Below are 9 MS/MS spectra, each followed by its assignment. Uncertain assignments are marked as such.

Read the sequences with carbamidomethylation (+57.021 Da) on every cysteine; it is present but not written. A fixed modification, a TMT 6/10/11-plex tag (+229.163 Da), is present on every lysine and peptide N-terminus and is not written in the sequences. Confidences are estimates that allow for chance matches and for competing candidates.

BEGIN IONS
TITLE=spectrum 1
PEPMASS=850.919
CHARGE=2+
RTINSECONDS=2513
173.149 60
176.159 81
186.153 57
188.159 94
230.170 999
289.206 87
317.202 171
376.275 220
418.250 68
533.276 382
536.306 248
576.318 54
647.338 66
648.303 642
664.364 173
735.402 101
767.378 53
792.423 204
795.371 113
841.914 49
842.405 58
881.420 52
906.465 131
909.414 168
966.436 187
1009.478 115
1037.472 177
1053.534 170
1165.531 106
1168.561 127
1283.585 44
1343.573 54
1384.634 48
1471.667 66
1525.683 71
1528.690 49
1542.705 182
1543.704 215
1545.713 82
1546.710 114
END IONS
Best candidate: STDDFNGAQCK (firm)
Elemental formula: C65[13C]8H115N17[15N]2O25S
Ions assigned:
* 230.170 = whole tag
* 289.206 = a1
* 317.202 = b1
* 376.275 = y1
* 418.250 = b2
* 533.276 = b3
* 536.306 = y2
* 647.338 = y3-NH3
* 648.303 = b4
* 664.364 = y3
* 735.402 = y4
* 767.378 = a5
* 792.423 = y5
* 795.371 = b5
* 841.914 = precursor-H2O 2+
* 842.405 = precursor-NH3 2+
* 881.420 = a6
* 906.465 = y6
* 909.414 = b6
* 966.436 = b7
* 1009.478 = a8
* 1037.472 = b8
* 1053.534 = y7
* 1165.531 = b9
* 1168.561 = y8
* 1283.585 = y9
* 1384.634 = y10

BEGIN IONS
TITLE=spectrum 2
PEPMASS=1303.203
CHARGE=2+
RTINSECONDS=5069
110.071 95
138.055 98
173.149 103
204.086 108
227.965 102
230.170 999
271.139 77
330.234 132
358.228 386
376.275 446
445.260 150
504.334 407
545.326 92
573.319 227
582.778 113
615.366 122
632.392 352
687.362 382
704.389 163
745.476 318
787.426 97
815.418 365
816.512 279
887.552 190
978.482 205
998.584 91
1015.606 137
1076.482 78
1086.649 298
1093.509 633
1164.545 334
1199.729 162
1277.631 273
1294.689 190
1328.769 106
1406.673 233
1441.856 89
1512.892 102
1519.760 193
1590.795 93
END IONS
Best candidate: QSQNQYDALELAQAALQQK (firm)
Elemental formula: C107[13C]8H187N29[15N]2O37
Ions assigned:
* 230.170 = whole tag
* 271.139 = internal-AQA
* 330.234 = a1
* 358.228 = b1
* 376.275 = y1
* 445.260 = b2
* 504.334 = y2
* 545.326 = a3
* 573.319 = b3
* 615.366 = y3-NH3
* 632.392 = y3
* 687.362 = b4
* 745.476 = y4
* 787.426 = a5
* 815.418 = b5
* 816.512 = y5
* 887.552 = y6
* 978.482 = b6
* 998.584 = y7-NH3
* 1015.606 = y7
* 1076.482 = b7-NH3
* 1086.649 = y8
* 1093.509 = b7
* 1164.545 = b8
* 1199.729 = y9
* 1277.631 = b9
* 1294.689 = precursor-NH3 2+
* 1328.769 = y10
* 1406.673 = b10
* 1441.856 = y11
* 1512.892 = y12
* 1519.760 = b11
* 1590.795 = b12

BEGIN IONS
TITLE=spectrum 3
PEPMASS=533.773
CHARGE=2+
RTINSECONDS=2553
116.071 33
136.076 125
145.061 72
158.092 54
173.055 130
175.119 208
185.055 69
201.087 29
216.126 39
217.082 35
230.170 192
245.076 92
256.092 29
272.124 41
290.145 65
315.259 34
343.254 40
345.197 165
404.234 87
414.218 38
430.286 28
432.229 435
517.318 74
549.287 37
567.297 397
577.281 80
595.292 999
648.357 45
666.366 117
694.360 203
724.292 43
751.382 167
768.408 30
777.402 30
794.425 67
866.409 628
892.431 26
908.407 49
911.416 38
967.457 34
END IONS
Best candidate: LSSMEDR (good)
Elemental formula: C40[13C]4H76N11[15N]O16S
Ions assigned:
* 158.092 = y1-NH3
* 175.119 = y1
* 230.170 = whole tag
* 290.145 = y2
* 315.259 = a1
* 343.254 = b1
* 430.286 = b2
* 517.318 = b3
* 648.357 = b4
* 724.292 = y6
* 777.402 = b5
* 892.431 = b6

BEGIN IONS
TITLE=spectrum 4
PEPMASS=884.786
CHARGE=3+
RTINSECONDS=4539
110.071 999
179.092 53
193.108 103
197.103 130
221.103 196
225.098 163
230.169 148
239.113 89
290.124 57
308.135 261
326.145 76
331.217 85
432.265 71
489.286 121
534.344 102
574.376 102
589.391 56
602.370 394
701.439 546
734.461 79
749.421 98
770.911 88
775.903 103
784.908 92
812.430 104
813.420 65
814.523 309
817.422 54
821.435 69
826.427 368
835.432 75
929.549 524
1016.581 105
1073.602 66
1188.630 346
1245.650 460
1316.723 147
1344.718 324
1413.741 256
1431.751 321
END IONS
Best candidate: FVLCPECDNPETNLTVSAK (tentative)
Ions assigned:
* 230.169 = whole tag
* 534.344 = y3
* 589.391 = b3
* 734.461 = y5
* 749.421 = b4

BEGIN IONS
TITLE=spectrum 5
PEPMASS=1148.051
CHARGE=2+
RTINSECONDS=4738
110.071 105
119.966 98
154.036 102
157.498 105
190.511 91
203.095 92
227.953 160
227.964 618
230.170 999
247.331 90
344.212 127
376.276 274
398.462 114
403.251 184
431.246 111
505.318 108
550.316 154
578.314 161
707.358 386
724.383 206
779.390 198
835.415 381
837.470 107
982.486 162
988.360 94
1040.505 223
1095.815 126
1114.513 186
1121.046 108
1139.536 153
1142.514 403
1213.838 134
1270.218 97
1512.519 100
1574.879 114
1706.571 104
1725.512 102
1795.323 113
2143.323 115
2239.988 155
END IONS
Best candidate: NSFEQFCINFCNEK (firm)
Elemental formula: C95[13C]8H153N23[15N]2O30S2
Ions assigned:
* 230.170 = whole tag
* 344.212 = b1
* 376.276 = y1
* 403.251 = a2
* 431.246 = b2
* 505.318 = y2
* 550.316 = a3
* 578.314 = b3
* 707.358 = b4
* 779.390 = y4
* 835.415 = b5
* 982.486 = b6
* 1040.505 = y6
* 1114.513 = a7
* 1139.536 = precursor-NH3 2+
* 1142.514 = b7

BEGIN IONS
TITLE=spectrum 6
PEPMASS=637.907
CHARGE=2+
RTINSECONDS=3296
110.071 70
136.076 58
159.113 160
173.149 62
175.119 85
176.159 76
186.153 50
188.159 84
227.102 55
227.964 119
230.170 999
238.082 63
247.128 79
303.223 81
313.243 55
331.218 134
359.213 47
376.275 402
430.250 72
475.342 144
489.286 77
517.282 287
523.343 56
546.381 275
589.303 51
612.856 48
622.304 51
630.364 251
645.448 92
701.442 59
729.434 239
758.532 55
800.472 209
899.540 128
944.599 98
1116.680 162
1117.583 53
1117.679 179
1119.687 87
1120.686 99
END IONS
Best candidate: TGELVAVK (firm)
Elemental formula: C52[13C]8H105N11[15N]2O16
Ions assigned:
* 230.170 = whole tag
* 303.223 = a1
* 331.218 = b1
* 376.275 = y1
* 475.342 = y2
* 489.286 = a3
* 517.282 = b3
* 546.381 = y3
* 630.364 = b4
* 645.448 = y4
* 701.442 = a5
* 729.434 = b5
* 758.532 = y5
* 800.472 = b6
* 899.540 = b7
* 944.599 = y7

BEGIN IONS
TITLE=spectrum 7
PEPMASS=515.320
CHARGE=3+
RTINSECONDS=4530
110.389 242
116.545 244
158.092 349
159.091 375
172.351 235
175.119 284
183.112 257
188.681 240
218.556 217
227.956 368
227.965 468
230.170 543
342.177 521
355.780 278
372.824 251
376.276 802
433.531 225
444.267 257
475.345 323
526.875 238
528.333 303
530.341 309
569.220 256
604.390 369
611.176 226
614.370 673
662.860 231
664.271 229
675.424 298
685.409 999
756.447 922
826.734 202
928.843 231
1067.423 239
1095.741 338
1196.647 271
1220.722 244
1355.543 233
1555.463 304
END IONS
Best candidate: AIAEAALAEVK (firm)
Elemental formula: C64[13C]8H124N14[15N]2O20
Ions assigned:
* 230.170 = whole tag
* 376.276 = y1
* 475.345 = y2
* 604.390 = y3
* 614.370 = b4
* 675.424 = y4
* 685.409 = b5
* 756.447 = b6

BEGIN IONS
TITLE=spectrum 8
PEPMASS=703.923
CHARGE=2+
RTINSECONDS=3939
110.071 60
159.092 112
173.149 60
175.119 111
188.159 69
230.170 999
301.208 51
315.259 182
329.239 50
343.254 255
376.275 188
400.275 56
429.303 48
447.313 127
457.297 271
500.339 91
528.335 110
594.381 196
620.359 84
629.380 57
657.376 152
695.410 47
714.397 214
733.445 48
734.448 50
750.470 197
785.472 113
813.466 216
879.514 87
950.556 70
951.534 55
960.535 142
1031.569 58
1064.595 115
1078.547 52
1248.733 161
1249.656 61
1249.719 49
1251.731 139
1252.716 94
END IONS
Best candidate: LNAEGVFAK (firm)
Elemental formula: C59[13C]8H109N13[15N]2O17
Ions assigned:
* 230.170 = whole tag
* 315.259 = a1
* 343.254 = b1
* 376.275 = y1
* 429.303 = a2
* 447.313 = y2
* 457.297 = b2
* 500.339 = a3
* 528.335 = b3
* 594.381 = y3
* 629.380 = a4
* 657.376 = b4
* 695.410 = precursor-NH3 2+
* 714.397 = b5
* 733.445 = y5-NH3
* 750.470 = y5
* 785.472 = a6
* 813.466 = b6
* 879.514 = y6
* 950.556 = y7
* 960.535 = b7
* 1031.569 = b8
* 1064.595 = y8

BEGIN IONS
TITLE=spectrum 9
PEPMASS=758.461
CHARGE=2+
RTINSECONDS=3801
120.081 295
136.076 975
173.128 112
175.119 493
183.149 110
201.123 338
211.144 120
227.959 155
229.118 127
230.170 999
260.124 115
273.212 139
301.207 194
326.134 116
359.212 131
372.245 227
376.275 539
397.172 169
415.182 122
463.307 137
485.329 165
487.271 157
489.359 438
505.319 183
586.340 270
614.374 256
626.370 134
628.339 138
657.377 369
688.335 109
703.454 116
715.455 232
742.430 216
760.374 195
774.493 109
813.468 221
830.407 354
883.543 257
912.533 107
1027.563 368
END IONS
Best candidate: AALEQAVDIK (firm)
Elemental formula: C62[13C]8H120N14[15N]2O20
Ions assigned:
* 230.170 = whole tag
* 273.212 = a1
* 301.207 = b1
* 372.245 = b2
* 376.275 = y1
* 485.329 = b3
* 489.359 = y2
* 614.374 = b4
* 703.454 = y4
* 742.430 = b5
* 774.493 = y5
* 813.468 = b6
* 912.533 = b7
* 1027.563 = b8

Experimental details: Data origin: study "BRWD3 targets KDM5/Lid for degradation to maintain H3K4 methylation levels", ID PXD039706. This one is from Drosophila melanogaster. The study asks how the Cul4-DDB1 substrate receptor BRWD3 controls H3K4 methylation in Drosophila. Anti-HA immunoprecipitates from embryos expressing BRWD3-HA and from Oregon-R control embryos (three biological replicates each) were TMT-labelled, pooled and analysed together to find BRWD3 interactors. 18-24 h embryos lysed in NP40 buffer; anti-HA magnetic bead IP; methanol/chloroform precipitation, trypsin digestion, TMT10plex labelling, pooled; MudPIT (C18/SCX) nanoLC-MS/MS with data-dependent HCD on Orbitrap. Sample conditions: material: embryos; time: 18-24 h after egg laying; extract: anti-HA immunoprecipitation; mixed conditions: BRWD3-HA IP and Oregon-R control IP, 3 replicates each. The protease used was trypsin. Spectra from Orbitrap Fusion, fragmentation method HCD.